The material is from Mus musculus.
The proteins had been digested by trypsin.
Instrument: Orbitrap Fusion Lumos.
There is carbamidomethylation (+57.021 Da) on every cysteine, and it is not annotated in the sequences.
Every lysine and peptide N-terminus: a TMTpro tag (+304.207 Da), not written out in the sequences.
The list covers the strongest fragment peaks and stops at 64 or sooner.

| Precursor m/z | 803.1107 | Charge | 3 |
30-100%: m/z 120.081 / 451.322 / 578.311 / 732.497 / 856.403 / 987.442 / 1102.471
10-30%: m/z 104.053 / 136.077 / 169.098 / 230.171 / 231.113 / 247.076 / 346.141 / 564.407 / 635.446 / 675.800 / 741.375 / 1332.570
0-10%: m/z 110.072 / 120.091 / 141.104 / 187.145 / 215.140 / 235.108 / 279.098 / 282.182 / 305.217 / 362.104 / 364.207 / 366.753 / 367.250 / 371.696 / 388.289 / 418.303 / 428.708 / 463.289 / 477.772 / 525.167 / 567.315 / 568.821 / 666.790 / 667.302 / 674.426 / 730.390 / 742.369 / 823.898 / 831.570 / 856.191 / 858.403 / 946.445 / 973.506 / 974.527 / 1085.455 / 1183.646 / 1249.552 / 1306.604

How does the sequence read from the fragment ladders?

A precursor at m/z 803.1107 with charge 3+ means a neutral mass of 2406.310 Da.

y series (read from the C-terminus; start 19.018, water plus a proton):
y1 451.322: +432.304 = K(+304.21)
y2 564.407: +113.085 = L/I
y3 635.446: +71.039 = A
y4 732.497: +97.051 = P
y5 831.570: +99.073 = V
What remains between the final y ion and the whole peptide (MH+)? 1575.75 = a gap (residues unknown)

For the b series, read from the N-terminus and start from a proton (1.007):
b2 463.289: +462.282 = possibly A + S, or G + T, after taking off the terminal +304.21
b3 578.311: +115.022 = D
b4 741.375: +163.064 = Y
b5 856.403: +115.028 = D
b6 987.442: +131.039 = M
b7 1102.471: +115.029 = D
b8 1249.552: +147.081 = F

From b 1249.552, y 831.570 and the neutral mass: 327.20 = a gap (residues unknown)

What the steps support is {462.282}DYDMDF{327.20}VPALK; they leave the rest open. Leu and Ile weigh the same, so both are written L.

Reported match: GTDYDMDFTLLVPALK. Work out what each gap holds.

[+304.2071]-GT weighs 462.276, for the gap of 462.282.
TLL weighs 327.216, for the gap of 327.20.
Whole peptide: calculated 2406.300 Da, measured 2406.310.

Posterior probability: 0.99
What each peak is: 451.32 y1+ | 564.41 y2+ | 635.45 y3+ | 732.50 y4+ | 366.75 y4++ | 831.57 y5+ | 463.29 b2+ | 578.31 b3+ | 741.38 b4+ | 856.40 b5+ | 987.44 b6+ | 1102.47 b7+ | 1249.55 b8+ | 1332.57 b9-H2O+ | 141.10 int(PA-CO) | 169.10 int(PA) | 187.15 int(TL-CO) | 215.14 int(TL) | 247.08 int(DM) | 279.10 int(DY) | 282.18 int(PAL) | 362.10 int(DMD) | 525.17 int(DYDM) | 104.05 M immonium | 120.08 F immonium | 136.08 Y immonium | 305.22 tag ion